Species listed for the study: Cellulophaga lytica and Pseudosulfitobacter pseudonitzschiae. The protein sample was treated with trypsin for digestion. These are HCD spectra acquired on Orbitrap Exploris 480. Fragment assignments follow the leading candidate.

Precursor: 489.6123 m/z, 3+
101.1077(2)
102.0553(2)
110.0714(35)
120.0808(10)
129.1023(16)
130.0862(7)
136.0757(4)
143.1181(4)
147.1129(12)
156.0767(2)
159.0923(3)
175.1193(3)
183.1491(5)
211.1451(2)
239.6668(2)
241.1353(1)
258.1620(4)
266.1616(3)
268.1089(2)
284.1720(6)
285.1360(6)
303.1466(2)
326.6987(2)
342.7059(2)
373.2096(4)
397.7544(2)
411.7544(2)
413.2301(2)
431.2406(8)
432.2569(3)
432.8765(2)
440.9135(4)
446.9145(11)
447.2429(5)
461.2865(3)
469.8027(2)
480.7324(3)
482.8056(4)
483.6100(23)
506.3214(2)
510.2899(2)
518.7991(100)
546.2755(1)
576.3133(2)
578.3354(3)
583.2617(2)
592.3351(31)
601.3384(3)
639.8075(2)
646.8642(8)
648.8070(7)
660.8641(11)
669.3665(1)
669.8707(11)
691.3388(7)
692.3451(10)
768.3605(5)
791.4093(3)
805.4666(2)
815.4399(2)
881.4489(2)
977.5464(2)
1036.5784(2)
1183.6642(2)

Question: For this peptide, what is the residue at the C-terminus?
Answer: Lysine, symbol K.

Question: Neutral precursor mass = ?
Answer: The value is 1465.815 Da, the product of (m/z − 1.00728) and 3.

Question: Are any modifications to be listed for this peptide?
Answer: No, there is none to report.

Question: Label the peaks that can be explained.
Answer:
  147.1129 y1
  284.1720 y2
  431.2406 y3
  815.4399 y7
  326.6987 b5++
  411.7544 b7++
  461.2865 b8++
  518.7991 b9++
  1183.6642 b10
  592.3351 b10++
  660.8641 b11++
  129.1023 y1-H2O
  130.0862 y1-NH3
  266.1616 y2-H2O
  413.2301 y3-H2O
  646.8642 y11-H2O++
  506.3214 b4-NH3
  805.4666 b7-NH3
  510.2899 b9-NH3++
  483.6100 prec-H2O+++
  183.1491 internal PI-CO
  211.1451 internal PI
  285.1360 internal FH
  101.1077 immonium K
  102.0553 immonium E
  110.0714 immonium H
  120.0808 immonium F

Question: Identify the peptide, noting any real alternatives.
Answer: RRPIEGLVDFHK [99%]

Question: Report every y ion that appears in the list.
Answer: y1, y2, y3 and y7.

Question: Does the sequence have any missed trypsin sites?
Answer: 1, namely after R1.

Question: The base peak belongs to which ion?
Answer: Peak at m/z 518.7991, assigned b9++: the first 9 residues (RRPIEGLVD), charge 2+.